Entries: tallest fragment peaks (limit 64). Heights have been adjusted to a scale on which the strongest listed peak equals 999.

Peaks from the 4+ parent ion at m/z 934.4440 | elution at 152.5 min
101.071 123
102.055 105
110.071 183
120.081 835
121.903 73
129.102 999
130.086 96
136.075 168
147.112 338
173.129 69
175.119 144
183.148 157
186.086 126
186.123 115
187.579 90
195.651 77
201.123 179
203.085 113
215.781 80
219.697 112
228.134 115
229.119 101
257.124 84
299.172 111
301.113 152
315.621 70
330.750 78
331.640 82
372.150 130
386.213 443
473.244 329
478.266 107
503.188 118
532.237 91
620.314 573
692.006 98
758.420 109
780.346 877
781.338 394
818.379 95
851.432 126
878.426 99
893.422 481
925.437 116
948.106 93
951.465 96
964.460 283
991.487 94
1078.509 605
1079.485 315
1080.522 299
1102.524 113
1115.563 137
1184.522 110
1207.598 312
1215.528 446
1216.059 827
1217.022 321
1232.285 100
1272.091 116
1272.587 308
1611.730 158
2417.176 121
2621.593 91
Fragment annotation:
175.119,y1
386.213,y3
473.244,y4
620.314,y5
780.346,y6
893.422,y7
964.460,y8
1078.509,y9
301.113,b3
372.150,b4
503.188,b5
1216.059,b22++
1272.587,b23++
948.106,b26+++
186.086,GQ internal
186.123,GK internal
201.123,DL-CO internal
203.085,AM internal
228.134,IN internal
229.119,DL internal
257.124,GQA internal
299.172,INA internal
101.071,immonium Q
102.055,immonium E
110.071,immonium H
120.081,immonium F
136.075,immonium Y
Proposed sequence: DGQAMLWDLN[+0.9840]EGKHLYTLDGGDIINALC[+57.0215]FSPNR, 85%
Share of listed intensity explained: 55%; Source protein: Small ribosomal subunit protein RACK1 (RACK1, P63244); Species: Homo sapiens; Neutral mass: 3733.747 Da; Order not fixed by the main ion series: D1-Q3, L6-D22, P31-N32

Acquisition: organism=Homo sapiens. The proteins were cleaved with trypsin. The peptide ions were fragmented by HCD.